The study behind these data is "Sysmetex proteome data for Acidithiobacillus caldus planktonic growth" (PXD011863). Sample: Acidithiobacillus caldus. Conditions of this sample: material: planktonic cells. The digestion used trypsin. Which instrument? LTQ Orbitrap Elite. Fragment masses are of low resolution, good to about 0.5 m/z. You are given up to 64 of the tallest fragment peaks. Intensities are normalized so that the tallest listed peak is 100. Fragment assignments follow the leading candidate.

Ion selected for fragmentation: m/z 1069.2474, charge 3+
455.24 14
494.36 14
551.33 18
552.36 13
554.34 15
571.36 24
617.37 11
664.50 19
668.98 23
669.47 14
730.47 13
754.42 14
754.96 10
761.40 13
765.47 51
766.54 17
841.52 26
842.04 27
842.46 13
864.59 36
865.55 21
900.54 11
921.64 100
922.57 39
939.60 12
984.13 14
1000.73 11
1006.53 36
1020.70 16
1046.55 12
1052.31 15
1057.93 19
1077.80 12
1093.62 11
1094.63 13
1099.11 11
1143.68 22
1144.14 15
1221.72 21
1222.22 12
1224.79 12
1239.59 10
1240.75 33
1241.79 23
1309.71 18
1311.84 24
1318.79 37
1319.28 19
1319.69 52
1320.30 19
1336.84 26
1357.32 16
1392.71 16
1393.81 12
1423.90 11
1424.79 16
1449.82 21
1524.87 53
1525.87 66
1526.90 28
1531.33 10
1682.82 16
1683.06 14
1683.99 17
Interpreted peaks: y4 494.36 | y5 551.33 | y6 664.50 | y7 765.47 | y8 864.59 | y9 921.64 | y10 1020.70 | y11 1077.80 | y12 1240.75 | y13 1311.84 | y16^2 841.52 | b5 571.36 | b9 939.60 | b13 1336.84 | b14 1423.90 | b15 1524.87 | b21^2 1093.62 | b5-NH3 554.34 | b26-H2O^2 1319.28 | y7+i 766.54 | y9+i 922.57 | y12+i 1241.79
Best hit: QPFVVPLTGGLNLSTPSWAYGVGVTLGALYK
Est. probability: 0.99
Runners-up: nothing close
Modifications: none
Molecular formula: C152H233N35O41
Monoisotopic mass: 3204.7223 Da
Mass error: -0.6 ppm
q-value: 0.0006
Protein match: Membrane protein involved in aromatic hydrocarbon degradation (BAE27_03005, A0A1E7YQD2)
Precursor neutral mass: 3204.720 Da
Order taken from the database: Q1-V5, P6-G9, G10-L13, P16-W18, A28-K31